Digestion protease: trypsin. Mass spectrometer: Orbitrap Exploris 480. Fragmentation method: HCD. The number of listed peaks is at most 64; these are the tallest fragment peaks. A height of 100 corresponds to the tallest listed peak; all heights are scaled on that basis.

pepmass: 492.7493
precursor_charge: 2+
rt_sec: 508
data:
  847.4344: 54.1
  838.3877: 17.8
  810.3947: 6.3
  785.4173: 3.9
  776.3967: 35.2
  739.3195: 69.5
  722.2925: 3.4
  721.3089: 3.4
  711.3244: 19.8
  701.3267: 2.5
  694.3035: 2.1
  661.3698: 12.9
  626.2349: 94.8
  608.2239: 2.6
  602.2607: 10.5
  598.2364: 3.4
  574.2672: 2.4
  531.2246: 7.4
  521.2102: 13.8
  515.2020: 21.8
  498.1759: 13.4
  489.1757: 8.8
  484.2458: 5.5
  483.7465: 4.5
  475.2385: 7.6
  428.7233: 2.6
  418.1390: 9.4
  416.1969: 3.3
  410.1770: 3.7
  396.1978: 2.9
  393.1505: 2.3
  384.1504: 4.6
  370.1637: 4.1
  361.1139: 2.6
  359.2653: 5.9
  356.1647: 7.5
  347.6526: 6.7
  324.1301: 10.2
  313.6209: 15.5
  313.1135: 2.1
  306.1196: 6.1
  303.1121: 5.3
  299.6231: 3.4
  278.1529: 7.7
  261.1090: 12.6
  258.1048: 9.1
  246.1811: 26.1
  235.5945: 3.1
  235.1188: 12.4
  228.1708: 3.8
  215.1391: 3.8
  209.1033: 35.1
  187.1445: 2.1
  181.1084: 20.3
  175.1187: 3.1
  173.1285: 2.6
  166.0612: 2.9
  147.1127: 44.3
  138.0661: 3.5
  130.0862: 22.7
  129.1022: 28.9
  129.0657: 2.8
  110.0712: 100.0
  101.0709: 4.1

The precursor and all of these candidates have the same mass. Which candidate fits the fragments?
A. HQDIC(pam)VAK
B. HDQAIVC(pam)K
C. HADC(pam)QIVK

C, peptide HADC(pam)QIVK.

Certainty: probable, 90%
Fragment matches: {"y1": 147.1127, "y2": 246.1811, "y3": 359.2653, "y5": 661.3698, "y6": 776.3967, "y7": 847.4344, "b2": 209.1033, "b3": 324.1301, "b4": 498.1759, "b5": 626.2349, "b5²⁺": 313.6209, "b6": 739.3195, "b6²⁺": 370.1637, "b7": 838.3877, "y1-H2O": 129.1022, "y1-NH3": 130.0862, "y2-H2O": 228.1708, "b3-H2O": 306.1196, "b5-H2O": 608.2239, "b6-H2O": 721.3089, "b6-NH3": 722.2925, "a2": 181.1084, "a5": 598.2364, "a6": 711.3244, "a7": 810.3947, "precursor-H2O²⁺": 483.7465, "C(pam)Q internal": 303.1121, "C(pam)QI internal": 416.1969, "DC(pam)Q internal": 418.1390, "ADC(pam)Q internal": 489.1757, "DC(pam)QI internal": 531.2246, "imm. Q": 101.0709, "imm. H": 110.0712}